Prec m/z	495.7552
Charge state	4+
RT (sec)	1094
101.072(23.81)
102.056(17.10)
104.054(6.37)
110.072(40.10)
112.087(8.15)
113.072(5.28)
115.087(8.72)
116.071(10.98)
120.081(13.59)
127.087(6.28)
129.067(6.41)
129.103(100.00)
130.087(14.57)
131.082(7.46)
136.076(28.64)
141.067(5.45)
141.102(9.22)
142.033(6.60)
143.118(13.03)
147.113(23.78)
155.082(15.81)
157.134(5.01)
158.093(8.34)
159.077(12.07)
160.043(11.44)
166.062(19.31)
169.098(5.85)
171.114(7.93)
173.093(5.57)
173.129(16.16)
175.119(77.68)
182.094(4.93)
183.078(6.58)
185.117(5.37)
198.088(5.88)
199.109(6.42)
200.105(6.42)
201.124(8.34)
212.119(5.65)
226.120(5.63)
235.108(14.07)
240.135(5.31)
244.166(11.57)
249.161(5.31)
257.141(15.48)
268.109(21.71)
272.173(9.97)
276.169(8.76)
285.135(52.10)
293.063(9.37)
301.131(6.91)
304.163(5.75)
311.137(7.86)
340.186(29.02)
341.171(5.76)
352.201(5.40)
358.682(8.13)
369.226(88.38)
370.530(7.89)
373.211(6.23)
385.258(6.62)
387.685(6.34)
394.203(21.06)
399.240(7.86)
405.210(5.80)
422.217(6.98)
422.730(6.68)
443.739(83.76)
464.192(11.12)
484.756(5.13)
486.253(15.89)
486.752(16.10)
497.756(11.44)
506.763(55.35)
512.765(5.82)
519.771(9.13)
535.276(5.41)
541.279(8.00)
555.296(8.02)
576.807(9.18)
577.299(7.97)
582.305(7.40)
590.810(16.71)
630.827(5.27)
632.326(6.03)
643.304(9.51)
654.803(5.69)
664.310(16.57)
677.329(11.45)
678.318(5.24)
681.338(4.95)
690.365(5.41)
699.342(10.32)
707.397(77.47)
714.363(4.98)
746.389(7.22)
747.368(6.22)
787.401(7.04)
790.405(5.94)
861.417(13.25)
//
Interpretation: TRRPKEEDPATGTGDPPR
How sure: fairly high, 90%
Alternative assignments: none
Elemental formula: C81H134N28O30 | Calculated monoisotopic mass: 1978.9821 Da | Matched intensity: 24% | Backbone bonds with an ion: 8 of 17 | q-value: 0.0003 | Source protein: Ubiquitin carboxyl-terminal hydrolase 5 (USP5, P45974) | Location: 76-93 | Observed mass: 1978.992 Da
Peak assignments: 175.119 y(1) +R; 272.173 y(2) +P; 369.226 y(3) +P; 185.117 y(3)++; 541.279 y(5) +GD; 699.342 y(7) +GT; 506.763 b(8)++; 555.296 b(9)++ +P; 370.530 b(9)+++; 590.810 b(10)++ +A; 158.093 y(1)-NH3; 352.201 y(3)-NH3; 681.338 y(7)-H2O; 341.171 y(7)-H2O++; 497.756 b(8)-H2O++; 632.326 b(11)-H2O++; 102.056 immonium E; 112.087 immonium R-NH3

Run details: Sample conditions: organism: Homo sapiens; hepatitis C virus; strain: Huh7.5; material: cell lysate streptavidin pull-down; extract: biotinylated proteins, streptavidin enrichment, in-gel trypsin digest. Digestion was done with trypsin. For these measurements the instrument was Q Exactive and fragmentation was done by HCD.